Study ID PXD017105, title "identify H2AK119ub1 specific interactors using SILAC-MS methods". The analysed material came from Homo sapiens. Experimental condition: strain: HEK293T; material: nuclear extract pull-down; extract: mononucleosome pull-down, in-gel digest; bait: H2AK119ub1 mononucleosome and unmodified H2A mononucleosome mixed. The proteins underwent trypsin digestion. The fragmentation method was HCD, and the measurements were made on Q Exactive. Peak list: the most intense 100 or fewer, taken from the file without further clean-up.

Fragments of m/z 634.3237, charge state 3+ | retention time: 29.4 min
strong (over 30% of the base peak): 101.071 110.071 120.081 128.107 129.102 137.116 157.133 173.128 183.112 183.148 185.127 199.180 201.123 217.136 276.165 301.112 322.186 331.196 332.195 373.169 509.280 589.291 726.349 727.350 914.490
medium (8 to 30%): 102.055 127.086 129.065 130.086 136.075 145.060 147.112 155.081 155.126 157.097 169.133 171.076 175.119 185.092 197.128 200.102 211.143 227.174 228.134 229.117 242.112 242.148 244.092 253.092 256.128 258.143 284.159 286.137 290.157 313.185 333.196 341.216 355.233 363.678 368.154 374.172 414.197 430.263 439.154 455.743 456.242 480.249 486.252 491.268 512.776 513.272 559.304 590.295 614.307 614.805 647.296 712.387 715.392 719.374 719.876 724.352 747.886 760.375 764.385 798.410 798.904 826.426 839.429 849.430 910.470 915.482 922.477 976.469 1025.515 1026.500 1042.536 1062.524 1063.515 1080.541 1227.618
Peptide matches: {"VTTGPIFSM[+57.0215]ALHPSETR": "60%", "[+57.0215]-VTTGPIFSMALHPSETR": "5%"}
The site of the modification is ambiguous.
Peak identities for the leading candidate: 102.055 imm. E | 110.071 imm. H | 120.081 imm. F | 173.128 a2 | 175.119 y1 | 183.112 b2-H2O | 201.123 b2 | 256.128 int(TGP) | 276.165 y2 | 284.159 b3-H2O | 322.186 int(ALH) | 363.678 y6++ | 455.743 y8++ | 456.242 b5 | 589.291 y5 | 590.295 y5 13C | 726.349 y6 | 727.350 y6 13C | 839.429 y7 | 910.470 y8 | 1062.524 b10